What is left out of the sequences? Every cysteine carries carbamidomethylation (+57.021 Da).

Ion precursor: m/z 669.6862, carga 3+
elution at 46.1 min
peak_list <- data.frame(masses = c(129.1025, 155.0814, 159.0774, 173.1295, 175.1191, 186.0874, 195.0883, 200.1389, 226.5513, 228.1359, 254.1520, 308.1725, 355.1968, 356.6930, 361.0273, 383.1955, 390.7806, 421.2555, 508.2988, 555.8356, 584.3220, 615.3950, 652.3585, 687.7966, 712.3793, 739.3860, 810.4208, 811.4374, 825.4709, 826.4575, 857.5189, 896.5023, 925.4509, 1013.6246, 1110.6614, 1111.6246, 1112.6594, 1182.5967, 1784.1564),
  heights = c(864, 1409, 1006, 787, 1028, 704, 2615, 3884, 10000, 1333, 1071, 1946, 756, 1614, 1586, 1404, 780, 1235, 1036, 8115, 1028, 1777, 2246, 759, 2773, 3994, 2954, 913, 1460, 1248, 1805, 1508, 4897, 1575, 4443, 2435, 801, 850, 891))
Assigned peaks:
| m/z | ion |
|---|---|
| 175.1191 | y1 |
| 508.2988 | y4 |
| 652.3585 | y6 |
| 739.3860 | y7 |
| 810.4208 | y8 |
| 925.4509 | y9 |
| 1182.5967 | y12 |
| 195.0883 | b2 |
| 308.1725 | b3 |
| 421.2555 | b4 |
| 584.3220 | b5 |
| 712.3793 | b6 |
| 356.6930 | b6^2 |
| 825.4709 | b7 |
| 896.5023 | b8 |
First choice: GHILYQLASVDASGSPHVR [0.99]
Monoisotopic mass: 2006.0334 Da
Error: +1.7 ppm
Protein: Pyridoxamine 5'-phosphate oxidase Alr4036 family FMN-binding domain-containing protein (FOMPIDRAFT_1042770, S8E380)
Protein positions: 22-40
Measured neutral mass: 2006.037 Da
Order taken from the database: G1-H2, S9-V10, G14-S15, P16-V18

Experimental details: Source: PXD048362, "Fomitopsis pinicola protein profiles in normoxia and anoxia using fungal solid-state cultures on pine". Sampled organism(s): Fomitopsis pinicola. The protease here was trypsin. The instrument was Orbitrap Exploris 480.